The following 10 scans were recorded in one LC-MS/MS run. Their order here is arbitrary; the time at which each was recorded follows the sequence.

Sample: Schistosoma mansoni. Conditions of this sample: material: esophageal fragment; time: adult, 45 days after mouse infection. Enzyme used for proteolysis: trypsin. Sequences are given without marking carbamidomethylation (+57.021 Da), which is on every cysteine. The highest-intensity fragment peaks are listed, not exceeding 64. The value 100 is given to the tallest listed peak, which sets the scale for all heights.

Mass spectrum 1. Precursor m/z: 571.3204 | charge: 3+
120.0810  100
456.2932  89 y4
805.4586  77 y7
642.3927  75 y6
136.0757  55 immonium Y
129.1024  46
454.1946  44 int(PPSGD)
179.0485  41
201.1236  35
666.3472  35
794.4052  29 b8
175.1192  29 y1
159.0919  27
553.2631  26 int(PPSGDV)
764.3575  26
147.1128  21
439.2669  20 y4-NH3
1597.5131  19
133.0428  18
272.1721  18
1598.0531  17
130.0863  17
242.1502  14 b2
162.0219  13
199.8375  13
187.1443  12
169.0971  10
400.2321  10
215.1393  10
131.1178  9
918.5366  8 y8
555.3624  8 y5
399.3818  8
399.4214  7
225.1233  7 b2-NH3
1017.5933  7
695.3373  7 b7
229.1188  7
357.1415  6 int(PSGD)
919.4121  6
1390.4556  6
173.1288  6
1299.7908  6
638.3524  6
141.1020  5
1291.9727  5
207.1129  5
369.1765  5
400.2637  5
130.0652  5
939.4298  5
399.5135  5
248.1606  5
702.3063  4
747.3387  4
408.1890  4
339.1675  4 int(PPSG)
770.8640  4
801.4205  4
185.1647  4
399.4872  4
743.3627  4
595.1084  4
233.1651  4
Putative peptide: IQPPSGDVLYSVPALR, firm
Elution time: 60.5 minutes

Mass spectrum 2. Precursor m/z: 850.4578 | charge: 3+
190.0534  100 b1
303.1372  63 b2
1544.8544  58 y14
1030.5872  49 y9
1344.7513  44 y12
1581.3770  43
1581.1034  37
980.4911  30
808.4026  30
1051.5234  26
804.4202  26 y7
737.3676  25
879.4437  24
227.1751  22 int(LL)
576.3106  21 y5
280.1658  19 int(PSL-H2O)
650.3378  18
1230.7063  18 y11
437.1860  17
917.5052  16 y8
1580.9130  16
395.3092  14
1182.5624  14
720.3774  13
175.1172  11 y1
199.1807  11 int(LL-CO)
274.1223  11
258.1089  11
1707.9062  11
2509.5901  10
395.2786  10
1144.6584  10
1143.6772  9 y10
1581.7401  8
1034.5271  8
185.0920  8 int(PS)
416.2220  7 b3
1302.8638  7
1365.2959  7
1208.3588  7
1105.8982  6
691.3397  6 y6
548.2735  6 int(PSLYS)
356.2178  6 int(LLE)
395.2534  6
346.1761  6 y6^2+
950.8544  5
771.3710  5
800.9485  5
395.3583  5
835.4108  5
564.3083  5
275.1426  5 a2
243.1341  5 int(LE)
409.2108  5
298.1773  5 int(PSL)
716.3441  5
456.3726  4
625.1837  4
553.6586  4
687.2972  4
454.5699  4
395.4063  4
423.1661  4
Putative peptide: [+42.0106]-M[+15.9949]LLEPSLYSINSILILDSEGKR, firm
Likely also present: LCYVALDFEQEMATAASSSSLEK (3+, m/z 850.73): b2 274.1223, b3 437.1860, y6 650.3378, b6 720.3774, y7 737.3676, y8 808.4026, y9 879.4437, y10 980.4911, y11 1051.5234, y12 1182.5624
Elution time: 85.9 minutes

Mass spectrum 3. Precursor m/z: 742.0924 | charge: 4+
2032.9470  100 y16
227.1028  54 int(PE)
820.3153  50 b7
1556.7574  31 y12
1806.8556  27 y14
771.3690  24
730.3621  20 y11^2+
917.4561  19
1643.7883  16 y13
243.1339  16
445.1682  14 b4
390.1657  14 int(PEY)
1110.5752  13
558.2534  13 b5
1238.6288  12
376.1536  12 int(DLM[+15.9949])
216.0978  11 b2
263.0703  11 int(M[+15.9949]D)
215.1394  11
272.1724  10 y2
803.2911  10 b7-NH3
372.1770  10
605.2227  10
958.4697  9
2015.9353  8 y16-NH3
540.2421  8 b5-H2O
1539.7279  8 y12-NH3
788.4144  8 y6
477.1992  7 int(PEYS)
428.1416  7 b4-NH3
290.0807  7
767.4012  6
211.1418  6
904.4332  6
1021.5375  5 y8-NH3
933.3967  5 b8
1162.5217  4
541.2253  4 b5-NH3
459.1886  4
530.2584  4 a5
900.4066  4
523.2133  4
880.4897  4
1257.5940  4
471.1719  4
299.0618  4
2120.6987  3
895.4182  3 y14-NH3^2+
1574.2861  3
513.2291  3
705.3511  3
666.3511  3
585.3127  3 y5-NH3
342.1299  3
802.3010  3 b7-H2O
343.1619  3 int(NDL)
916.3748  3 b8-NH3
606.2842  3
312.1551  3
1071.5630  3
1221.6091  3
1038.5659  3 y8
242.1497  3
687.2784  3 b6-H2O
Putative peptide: TNNDLM[+15.9949]DIPEYSPEYEHIWSSRPR, firm
Likely also present: SIHHMVCMCLDIPDEEIK (3+, m/z 743.00): b5 606.2842, b6 705.3511, y8 958.4697, y9 1071.5630
Elution time: 53.6 minutes

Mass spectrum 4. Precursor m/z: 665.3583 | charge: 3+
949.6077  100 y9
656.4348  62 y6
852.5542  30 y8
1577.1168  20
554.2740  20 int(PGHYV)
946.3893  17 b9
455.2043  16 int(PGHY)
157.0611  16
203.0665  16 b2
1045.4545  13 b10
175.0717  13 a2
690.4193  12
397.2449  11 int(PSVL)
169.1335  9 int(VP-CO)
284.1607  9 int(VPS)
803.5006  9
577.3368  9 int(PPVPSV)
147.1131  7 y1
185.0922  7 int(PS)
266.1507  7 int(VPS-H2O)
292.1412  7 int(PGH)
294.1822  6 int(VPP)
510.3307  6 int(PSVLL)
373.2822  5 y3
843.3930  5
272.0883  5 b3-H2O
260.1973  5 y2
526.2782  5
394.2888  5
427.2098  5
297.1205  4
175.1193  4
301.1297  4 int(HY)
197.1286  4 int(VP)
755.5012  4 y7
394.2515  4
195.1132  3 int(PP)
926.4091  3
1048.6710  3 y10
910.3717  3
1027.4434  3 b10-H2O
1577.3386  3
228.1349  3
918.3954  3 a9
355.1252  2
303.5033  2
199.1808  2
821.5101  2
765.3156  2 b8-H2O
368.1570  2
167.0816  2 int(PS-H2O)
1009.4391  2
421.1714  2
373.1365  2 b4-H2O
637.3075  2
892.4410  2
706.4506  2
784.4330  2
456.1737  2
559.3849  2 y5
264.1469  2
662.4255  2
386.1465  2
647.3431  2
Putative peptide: SDSTTPGHYVPPVPSVLLK, firm
Elution time: 53.9 minutes

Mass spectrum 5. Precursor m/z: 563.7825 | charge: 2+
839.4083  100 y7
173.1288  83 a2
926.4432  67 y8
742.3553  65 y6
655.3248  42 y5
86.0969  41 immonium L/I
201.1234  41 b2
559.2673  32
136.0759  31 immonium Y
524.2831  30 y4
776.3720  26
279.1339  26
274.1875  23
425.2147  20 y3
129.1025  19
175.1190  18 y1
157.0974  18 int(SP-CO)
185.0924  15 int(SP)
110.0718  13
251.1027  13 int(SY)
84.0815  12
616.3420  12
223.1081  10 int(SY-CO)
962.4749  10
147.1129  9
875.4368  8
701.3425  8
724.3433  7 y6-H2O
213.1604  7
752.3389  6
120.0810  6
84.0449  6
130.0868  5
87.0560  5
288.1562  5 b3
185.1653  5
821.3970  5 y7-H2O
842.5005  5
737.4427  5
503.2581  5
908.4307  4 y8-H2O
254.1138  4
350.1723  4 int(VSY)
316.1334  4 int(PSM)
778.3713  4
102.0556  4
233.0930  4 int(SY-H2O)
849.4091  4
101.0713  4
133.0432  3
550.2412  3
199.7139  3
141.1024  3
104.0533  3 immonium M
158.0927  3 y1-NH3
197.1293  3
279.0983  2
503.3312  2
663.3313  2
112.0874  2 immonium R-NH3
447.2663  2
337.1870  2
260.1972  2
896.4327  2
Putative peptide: SLSPSMVSYR, firm
Elution time: 39.8 minutes

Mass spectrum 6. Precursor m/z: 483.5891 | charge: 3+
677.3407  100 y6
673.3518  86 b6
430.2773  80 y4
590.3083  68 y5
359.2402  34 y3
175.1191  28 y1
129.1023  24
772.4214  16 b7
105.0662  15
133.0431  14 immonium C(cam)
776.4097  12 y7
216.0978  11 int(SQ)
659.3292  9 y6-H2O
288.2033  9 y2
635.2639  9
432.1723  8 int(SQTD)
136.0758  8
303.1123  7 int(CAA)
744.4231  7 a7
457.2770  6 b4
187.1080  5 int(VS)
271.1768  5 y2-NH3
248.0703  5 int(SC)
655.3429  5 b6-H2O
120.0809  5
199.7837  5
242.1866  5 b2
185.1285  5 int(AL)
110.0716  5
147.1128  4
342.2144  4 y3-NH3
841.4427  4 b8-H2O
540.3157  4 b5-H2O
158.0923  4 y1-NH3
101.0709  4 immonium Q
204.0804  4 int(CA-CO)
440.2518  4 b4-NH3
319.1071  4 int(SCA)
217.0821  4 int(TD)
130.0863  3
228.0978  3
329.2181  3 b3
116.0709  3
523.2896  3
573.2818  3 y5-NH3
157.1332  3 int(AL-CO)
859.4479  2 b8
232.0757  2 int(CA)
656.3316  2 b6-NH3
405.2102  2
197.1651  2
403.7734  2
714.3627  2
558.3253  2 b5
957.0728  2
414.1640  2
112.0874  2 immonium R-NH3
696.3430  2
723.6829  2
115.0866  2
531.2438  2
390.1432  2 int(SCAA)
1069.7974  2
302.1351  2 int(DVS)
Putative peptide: KLSQTDVSCAALR, firm
Elution time: 30.7 minutes

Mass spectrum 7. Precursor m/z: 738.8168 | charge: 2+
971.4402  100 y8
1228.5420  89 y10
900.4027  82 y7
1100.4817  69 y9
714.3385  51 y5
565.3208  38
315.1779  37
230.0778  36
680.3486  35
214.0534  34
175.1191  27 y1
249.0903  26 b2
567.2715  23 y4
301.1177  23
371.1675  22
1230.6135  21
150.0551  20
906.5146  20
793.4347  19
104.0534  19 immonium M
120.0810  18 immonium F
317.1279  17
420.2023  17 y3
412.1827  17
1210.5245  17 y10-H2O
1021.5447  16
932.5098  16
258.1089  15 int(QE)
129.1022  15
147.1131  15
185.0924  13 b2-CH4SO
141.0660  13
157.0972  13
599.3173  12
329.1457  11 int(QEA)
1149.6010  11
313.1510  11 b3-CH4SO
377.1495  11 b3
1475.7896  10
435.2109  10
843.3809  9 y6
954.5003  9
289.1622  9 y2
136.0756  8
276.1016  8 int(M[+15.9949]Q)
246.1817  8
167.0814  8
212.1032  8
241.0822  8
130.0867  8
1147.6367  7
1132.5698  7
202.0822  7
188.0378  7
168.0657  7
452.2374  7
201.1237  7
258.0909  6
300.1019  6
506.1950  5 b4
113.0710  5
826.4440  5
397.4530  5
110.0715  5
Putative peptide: TM[+15.9949]QEAGEFFMNR, firm
Elution time: 45.8 minutes

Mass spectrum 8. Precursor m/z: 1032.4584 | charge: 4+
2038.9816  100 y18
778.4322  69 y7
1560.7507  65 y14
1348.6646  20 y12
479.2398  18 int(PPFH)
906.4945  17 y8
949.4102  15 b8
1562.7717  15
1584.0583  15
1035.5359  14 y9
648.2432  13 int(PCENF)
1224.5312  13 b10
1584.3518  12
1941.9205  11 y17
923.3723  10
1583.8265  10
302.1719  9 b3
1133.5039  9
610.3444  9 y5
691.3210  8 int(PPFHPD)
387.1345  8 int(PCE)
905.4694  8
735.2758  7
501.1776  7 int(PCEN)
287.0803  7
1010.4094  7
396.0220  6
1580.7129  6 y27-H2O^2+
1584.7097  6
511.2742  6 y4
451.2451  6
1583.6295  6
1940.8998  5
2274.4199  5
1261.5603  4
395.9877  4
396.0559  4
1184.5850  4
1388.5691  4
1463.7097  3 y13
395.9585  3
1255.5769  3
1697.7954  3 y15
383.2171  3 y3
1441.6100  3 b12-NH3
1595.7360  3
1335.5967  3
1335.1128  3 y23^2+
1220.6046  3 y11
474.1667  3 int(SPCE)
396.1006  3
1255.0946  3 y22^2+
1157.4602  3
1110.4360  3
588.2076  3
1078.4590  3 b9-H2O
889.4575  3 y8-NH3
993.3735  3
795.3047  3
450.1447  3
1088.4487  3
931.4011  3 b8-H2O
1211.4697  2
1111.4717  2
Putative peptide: TISPCENFFQYACGSYYPPFHPDQNAEQPAVQAHR, firm
Elution time: 61.7 minutes

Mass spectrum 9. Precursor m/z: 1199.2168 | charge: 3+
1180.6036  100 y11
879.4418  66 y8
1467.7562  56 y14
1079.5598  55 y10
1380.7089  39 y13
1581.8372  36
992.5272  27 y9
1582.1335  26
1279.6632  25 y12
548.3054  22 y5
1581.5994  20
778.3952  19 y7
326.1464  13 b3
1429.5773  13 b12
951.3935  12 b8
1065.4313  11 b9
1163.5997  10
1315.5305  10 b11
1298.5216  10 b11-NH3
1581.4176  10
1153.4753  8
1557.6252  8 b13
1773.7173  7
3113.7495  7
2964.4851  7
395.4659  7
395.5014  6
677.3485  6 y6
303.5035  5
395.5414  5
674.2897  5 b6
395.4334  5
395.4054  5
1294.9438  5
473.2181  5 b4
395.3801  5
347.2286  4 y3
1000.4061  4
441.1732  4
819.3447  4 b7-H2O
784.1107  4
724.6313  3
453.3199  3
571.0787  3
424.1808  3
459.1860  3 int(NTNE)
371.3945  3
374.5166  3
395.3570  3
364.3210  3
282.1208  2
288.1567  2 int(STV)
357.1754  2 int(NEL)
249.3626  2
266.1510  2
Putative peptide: STHFNSYNNSYNQNTNELSTVTSLTTENSSIK, firm
Elution time: 52.3 minutes

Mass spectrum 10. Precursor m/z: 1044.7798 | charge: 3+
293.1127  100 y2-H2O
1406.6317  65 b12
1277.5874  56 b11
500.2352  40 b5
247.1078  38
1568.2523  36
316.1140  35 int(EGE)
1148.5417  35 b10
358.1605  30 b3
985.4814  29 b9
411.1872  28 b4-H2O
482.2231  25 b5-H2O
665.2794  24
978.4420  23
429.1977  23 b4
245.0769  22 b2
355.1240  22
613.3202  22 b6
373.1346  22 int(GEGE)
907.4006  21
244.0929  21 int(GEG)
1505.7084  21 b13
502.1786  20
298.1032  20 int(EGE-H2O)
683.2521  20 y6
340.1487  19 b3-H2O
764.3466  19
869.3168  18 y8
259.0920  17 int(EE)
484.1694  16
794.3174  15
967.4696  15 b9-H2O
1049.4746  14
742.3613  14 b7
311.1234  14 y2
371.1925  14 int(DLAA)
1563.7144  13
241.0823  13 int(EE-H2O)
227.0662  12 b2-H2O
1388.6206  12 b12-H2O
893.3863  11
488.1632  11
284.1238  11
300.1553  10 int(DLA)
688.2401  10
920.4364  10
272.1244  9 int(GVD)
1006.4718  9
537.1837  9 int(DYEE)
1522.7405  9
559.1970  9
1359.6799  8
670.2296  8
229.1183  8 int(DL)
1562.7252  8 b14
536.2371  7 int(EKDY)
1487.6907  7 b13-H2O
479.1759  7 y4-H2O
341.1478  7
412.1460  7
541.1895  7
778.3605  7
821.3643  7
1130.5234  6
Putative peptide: EDLAALEKDYEEVGVDSVDGEGEGEGEEY, firm
Elution time: 70.8 minutes